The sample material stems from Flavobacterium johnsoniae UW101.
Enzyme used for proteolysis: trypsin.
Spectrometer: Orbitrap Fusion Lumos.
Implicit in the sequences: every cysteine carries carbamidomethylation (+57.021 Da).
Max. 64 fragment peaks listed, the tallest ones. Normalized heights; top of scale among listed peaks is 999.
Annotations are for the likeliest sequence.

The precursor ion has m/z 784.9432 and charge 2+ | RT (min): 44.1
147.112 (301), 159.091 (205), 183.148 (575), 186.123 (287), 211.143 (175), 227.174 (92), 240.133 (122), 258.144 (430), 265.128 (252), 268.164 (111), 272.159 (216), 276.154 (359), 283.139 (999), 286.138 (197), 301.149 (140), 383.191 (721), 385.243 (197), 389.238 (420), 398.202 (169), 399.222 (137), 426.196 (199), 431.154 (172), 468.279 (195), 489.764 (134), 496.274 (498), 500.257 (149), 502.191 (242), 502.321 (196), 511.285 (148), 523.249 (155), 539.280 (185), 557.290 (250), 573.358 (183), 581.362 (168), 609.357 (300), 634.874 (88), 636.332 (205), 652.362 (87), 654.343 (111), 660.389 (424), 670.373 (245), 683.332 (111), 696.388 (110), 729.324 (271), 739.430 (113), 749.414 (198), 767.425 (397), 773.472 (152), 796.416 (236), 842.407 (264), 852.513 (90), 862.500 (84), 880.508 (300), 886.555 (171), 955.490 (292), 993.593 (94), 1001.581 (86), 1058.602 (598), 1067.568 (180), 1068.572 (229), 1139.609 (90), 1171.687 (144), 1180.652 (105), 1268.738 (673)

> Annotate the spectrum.
147.112 is y1; 276.154 is y2; 389.238 is y3; 502.321 is y4; 573.358 is y5; 660.389 is y6; 773.472 is y7; 886.555 is y8; 1001.581 is y9; 1058.602 is y10; 1171.687 is y11; 1268.738 is y12; 634.874 is y12(2+); 301.149 is b3; 398.202 is b4; 511.285 is b5; 683.332 is b7; 796.416 is b8; 1067.568 is b11; 1180.652 is b12; 258.144 is y2-18; 283.139 is b3-18; 489.764 is b10-18(2+); 183.148 is int(PI-28); 186.123 is int(GK); 211.143 is int(PI); 227.174 is int(LI); 268.164 is int(PIG); 272.159 is int(ISA); 286.138 is int(IGD); 383.191 is int(PIGD); 385.243 is int(LISA); 399.222 is int(IGDL); 496.274 is int(PIGDL); 609.357 is int(PIGDLI); 1068.572 is b11 13C

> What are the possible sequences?
N(+0.98)GKPIGDLISAIIEK
Reliability: firm

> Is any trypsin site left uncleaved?
No missed sites.

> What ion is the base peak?
What appears at m/z 283.139 is b3-18, namely the first 3 residues (NGK), charge 1+ after loss of water.

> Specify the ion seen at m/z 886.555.
The ion at m/z 886.555 is y8, corresponding to the last 8 residues (LISAIIEK), charge 1+.